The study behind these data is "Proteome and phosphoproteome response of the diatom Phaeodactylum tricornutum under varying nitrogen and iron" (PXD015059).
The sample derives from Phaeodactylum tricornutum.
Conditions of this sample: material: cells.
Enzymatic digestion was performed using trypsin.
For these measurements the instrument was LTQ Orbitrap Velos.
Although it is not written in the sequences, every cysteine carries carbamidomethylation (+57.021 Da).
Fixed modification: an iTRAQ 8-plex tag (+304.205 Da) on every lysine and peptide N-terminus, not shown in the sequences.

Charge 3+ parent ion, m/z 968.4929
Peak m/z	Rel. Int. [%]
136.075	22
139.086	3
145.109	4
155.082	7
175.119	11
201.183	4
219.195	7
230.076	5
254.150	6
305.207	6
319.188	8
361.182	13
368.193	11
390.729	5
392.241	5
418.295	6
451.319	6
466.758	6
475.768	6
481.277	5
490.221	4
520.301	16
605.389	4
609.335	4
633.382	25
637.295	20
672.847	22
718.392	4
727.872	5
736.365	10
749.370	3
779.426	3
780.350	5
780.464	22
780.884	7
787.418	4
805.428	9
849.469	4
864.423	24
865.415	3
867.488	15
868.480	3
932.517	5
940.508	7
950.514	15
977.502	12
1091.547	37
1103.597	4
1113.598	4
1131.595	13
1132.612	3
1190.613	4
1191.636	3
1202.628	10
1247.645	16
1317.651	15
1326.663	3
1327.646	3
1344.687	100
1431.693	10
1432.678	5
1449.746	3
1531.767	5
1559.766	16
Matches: {"SQIFSTYADNQPGVNIQVFEGER": 0.99}
Mods: only the fixed ones
Chemical formula: C121[13C]7H195N34[15N]O42
Theoretical neutral mass: 2902.4404 Da
Precursor mass error: +5.7 ppm
Share of listed intensity explained: 80%
Neutral mass: 2902.457 Da
Residues whose order the peaks leave open: T6-Y7, G21-E22
Labelled peaks:
136.075  immonium Y
155.082  PG internal
175.119  y1
230.076  DN internal
254.150  PGV internal
361.182  y3
368.193  PGVN internal
392.241  b1
481.277  PGVNI internal
490.221  y4
520.301  b2
605.389  a3
609.335  PGVNIQ internal
633.382  b3
637.295  y5
672.847  y12++
727.872  y13-H2O++
736.365  y6
780.464  b4
849.469  b5-H2O
864.423  y7
867.488  b5
950.514  b6-H2O
977.502  y8
1091.547  y9
1103.597  a7
1113.598  b7-H2O
1131.595  b7
1190.613  y10
1202.628  b8
1247.645  y11
1317.651  b9
1326.663  y12-H2O
1327.646  y12-NH3
1344.687  y12
1431.693  b10
1531.767  a11
1559.766  b11